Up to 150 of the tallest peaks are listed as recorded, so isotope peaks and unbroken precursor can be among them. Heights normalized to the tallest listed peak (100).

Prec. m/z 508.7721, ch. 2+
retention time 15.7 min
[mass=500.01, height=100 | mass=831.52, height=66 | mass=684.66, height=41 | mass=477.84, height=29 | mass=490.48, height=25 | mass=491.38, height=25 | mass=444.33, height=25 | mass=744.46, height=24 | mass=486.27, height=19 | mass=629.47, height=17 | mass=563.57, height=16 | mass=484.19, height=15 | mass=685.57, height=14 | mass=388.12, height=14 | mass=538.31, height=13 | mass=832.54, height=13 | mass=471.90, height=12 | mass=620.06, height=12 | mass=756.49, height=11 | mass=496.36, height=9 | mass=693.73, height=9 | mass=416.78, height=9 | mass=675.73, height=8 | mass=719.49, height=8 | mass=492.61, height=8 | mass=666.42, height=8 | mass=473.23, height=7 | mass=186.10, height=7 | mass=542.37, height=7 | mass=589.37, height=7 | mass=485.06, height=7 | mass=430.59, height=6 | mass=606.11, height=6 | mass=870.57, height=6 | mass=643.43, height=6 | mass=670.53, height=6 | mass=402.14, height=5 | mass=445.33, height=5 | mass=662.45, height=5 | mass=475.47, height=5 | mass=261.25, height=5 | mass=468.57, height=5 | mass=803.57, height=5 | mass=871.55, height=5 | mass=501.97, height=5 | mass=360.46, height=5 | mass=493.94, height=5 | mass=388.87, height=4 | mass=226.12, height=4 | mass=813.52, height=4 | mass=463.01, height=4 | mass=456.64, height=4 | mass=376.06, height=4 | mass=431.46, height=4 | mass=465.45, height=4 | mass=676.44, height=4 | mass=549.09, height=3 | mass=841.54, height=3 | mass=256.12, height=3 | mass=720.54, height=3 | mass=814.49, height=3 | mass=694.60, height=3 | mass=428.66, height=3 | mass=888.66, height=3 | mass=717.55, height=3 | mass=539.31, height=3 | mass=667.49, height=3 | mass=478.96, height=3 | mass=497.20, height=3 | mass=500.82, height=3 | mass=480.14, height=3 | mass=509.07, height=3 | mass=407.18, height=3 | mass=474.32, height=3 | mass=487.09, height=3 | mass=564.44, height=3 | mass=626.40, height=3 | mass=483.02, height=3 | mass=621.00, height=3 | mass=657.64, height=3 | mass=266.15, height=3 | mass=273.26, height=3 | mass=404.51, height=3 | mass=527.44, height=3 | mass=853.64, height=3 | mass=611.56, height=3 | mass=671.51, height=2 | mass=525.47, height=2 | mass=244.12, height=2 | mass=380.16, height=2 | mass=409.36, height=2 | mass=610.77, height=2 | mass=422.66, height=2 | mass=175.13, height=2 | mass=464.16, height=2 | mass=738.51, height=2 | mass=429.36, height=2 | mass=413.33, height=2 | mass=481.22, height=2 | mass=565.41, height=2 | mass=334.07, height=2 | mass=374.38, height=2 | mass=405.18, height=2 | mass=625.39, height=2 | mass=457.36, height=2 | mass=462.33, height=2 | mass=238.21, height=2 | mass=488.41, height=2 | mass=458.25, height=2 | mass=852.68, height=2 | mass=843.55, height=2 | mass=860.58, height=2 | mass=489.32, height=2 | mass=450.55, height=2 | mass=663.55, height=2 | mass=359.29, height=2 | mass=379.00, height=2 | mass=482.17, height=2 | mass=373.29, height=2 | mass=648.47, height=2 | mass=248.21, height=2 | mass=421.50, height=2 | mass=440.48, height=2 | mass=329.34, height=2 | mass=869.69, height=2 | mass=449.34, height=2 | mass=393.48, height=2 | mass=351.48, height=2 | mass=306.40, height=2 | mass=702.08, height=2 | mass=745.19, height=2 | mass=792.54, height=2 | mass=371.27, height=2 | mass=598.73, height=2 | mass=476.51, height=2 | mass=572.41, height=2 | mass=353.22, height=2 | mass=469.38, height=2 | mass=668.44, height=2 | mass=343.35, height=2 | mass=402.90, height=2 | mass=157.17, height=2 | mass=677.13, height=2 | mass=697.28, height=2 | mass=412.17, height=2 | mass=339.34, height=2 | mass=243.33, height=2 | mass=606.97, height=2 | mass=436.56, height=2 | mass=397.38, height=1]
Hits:
  [+57.0215]-KSDSPALNK [toss-up, 45%]
  K[+57.0215]SDSPALNK [long shot, 30%]
Observed mass: 1015.530 Da
Explained peaks, taking the likeliest candidate:
m/z 261.25: y2
m/z 374.38: y3
m/z 542.37: y5
m/z 629.47: y6
m/z 744.46: y7
m/z 831.52: y8
m/z 273.26: b2
m/z 388.12: b3
m/z 643.43: b6
m/z 756.49: b7
m/z 870.57: b8
m/z 813.52: y8-H2O
m/z 256.12: b2-NH3
m/z 625.39: b6-H2O
m/z 626.40: b6-NH3
m/z 738.51: b7-H2O
m/z 500.01: prec-H2O²⁺
m/z 832.54: y8 13C

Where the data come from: The sample originates from Staphylococcus aureus subsp. aureus str. Newman. The digestion used trypsin. The peptide ions were fragmented by CID. MS2 resolution: low (0.5 m/z tolerance).